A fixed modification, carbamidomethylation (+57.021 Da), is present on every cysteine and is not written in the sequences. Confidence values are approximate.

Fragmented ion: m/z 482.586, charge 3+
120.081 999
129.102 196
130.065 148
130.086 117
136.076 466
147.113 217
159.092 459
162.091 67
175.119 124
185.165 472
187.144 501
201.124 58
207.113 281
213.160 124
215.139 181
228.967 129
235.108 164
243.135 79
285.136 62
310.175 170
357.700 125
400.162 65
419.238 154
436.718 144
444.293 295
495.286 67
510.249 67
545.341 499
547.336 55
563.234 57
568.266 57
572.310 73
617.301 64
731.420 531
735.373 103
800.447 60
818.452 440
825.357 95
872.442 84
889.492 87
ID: VLVDFHYYVYK, 0.99
Mods: none; Calculated mass: 1444.7391 Da; Share of listed intensity explained: 41%; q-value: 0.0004; Precursor neutral mass: 1444.736 Da; Stretches of unproven order: V1-L2, V3-D4, Y8-V9
Peak identities: 120.081 -> immonium F, 129.102 -> y(1)-H2O, 130.086 -> y(1)-NH3, 136.076 -> immonium Y, 147.113 -> y(1), 185.165 -> a(2), 213.160 -> b(2), 310.175 -> y(2), 400.162 -> DFH internal, 436.718 -> y(6)^2, 510.249 -> y(7)^2, 572.310 -> y(4), 617.301 -> y(9)^2, 735.373 -> y(5), 872.442 -> y(6)

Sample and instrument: Sample conditions: organism: Metallosphaera javensis and Candidatus Micrarchaeota ARM-1; material: whole cells; treatment: co-culture with symbiont ARM-1. The protein sample was treated with trypsin for digestion. Instrument used: Orbitrap Exploris 480. Fragmentation used: HCD.